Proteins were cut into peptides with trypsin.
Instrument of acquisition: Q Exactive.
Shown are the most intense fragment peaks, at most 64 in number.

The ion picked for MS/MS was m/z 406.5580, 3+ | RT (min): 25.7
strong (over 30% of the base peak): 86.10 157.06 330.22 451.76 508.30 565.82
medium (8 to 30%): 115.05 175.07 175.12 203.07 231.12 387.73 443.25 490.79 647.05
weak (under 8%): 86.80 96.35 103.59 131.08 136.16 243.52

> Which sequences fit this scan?
SDIQDVRKTR, 0.99

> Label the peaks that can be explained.
175.12	y1
330.22	y5++
387.73	y6++
451.76	y7++
508.30	y8++
565.82	y9++
203.07	b2
443.25	y7-NH3++
175.07	a2
86.10	imm L/I

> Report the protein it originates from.
Pyruvate dehydrogenase E1 component subunit alpha (C3747_2g671, O96865, Trypanosoma cruzi), residues 296 to 305; the same sequence is also encoded elsewhere (other genes: 4).

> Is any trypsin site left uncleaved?
2 left uncut: after R7 and K8.

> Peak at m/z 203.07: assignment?
That's b2 at m/z 203.07, in other words the first 2 residues (SD), charge 1+.